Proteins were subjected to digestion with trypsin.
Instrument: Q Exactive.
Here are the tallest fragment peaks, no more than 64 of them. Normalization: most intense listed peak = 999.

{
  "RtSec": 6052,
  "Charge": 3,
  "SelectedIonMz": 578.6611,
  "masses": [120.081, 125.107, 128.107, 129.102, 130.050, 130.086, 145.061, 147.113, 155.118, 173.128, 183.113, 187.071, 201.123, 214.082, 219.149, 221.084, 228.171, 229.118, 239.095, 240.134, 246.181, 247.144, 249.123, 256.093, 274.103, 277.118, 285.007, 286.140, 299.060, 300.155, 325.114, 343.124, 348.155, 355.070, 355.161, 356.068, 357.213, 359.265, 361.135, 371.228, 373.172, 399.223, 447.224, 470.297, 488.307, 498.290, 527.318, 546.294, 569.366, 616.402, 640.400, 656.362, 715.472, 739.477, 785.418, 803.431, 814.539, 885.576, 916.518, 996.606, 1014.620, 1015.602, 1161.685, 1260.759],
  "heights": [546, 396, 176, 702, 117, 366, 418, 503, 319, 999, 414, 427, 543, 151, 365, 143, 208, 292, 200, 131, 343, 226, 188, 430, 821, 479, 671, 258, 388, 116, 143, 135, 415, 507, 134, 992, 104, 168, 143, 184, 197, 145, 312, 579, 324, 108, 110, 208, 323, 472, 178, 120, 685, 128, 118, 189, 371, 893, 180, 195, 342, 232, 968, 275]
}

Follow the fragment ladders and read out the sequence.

The uncharged mass of the precursor at m/z 578.6611 (3+) is 1732.961 Da.

From a start of water plus a proton (19.018), the y ions read from the C-terminal end:
y1 147.113: +128.095 = K
y2 246.181: +99.068 = V
y3 359.265: +113.084 = L/I
y4 488.307: +129.042 = E
y5 616.402: +128.095 = K
y6 715.472: +99.070 = V
y7 814.539: +99.067 = V
y8 885.576: +71.037 = A
y9 1014.620: +129.044 = E
y10 1161.685: +147.065 = F
y11 1260.759: +99.074 = V
From the last y ion to the intact peptide (MH+): 473.21 = unidentified residues

These steps get as far as {473.21}VFEAVVKELVK, leaving the gaps open. L is written for L/I.

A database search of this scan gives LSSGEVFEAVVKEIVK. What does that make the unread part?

473.21: LSSGE, 473.212 by calculation
The whole peptide comes to 1732.961 Da, against 1732.961 measured.

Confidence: very strong
Ion assignments: y1 at 147.113, y2 at 246.181, y3 at 359.265, y4 at 488.307, y5 at 616.402, y6 at 715.472, y7 at 814.539, y8 at 885.576, y9 at 1014.620, y10 at 1161.685, y11 at 1260.759, b2 at 201.123, y1-H2O at 129.102, y1-NH3 at 130.086, y2-H2O at 228.171, y4-H2O at 470.297, y9-H2O at 996.606, b2-H2O at 183.113, a2 at 173.128, internal SG at 145.061, internal GE at 187.071, internal VF-CO at 219.149, internal EV at 229.118, internal VF at 247.144, internal FE-CO at 249.123, internal SGE-H2O at 256.093, internal SGE at 274.103, internal FE at 277.118, internal GEV at 286.140, internal EAV at 300.155, internal FEA at 348.155, internal VKE at 357.213, internal SSGE at 361.135, internal KEI at 371.228, internal SGEV at 373.172, internal EAVV at 399.223, internal VFEA at 447.224, imm(F) at 120.081